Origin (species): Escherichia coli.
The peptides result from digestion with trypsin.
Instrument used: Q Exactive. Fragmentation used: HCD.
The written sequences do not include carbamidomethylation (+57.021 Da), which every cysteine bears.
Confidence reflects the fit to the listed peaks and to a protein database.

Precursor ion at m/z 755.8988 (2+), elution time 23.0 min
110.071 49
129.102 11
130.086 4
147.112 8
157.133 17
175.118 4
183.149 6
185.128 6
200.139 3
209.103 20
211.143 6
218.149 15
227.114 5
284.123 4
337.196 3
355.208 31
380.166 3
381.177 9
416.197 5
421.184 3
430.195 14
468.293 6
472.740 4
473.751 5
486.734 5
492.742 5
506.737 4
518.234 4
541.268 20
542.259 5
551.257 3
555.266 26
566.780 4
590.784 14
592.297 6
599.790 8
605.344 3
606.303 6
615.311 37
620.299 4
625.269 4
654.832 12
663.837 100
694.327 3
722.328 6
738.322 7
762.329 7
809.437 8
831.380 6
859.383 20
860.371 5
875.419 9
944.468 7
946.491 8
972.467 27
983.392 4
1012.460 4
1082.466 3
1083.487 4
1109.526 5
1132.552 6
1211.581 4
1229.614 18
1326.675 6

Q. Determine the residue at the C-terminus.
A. Residue: lysine (K).

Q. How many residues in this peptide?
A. Number of residues: 14.

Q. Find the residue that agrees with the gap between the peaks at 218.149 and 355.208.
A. Measured gap 137.059 versus residue mass 137.059: a match to histidine (H).

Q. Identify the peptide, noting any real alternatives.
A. ALPPGEHGFHIHAK
Assignment confidence: secure, 99%

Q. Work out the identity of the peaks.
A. imm. H 110.071; y1-H2O 129.102; y1-NH3 130.086; y1 147.112; a2 157.133; int(LP-CO) 183.149; b2 185.128; y2-H2O 200.139; int(HA) 209.103; int(LP) 211.143; y2 218.149; int(PGE) 284.123; y3-H2O 337.196; y3 355.208; int(PPGE) 381.177; int(PGEH) 421.184; y4 468.293; y8(2+) 473.751; int(PPGEH) 518.234; y10(2+) 566.780; y5 605.344; y11-H2O(2+) 606.303; y11(2+) 615.311; int(PGEHGF) 625.269; y12-H2O(2+) 654.832; y12(2+) 663.837; y7 809.437; y8 946.491; y10 1132.552; y11 1229.614; y12 1326.675

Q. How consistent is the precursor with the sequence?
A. Calc. m/z 755.8993, error -0.7 ppm.

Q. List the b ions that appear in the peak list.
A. b2.

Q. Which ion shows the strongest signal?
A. The ion y12(2+) gives the peak at m/z 663.837; it corresponds to the last 12 residues (PPGEHGFHIHAK), charge 2+.

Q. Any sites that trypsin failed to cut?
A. Zero.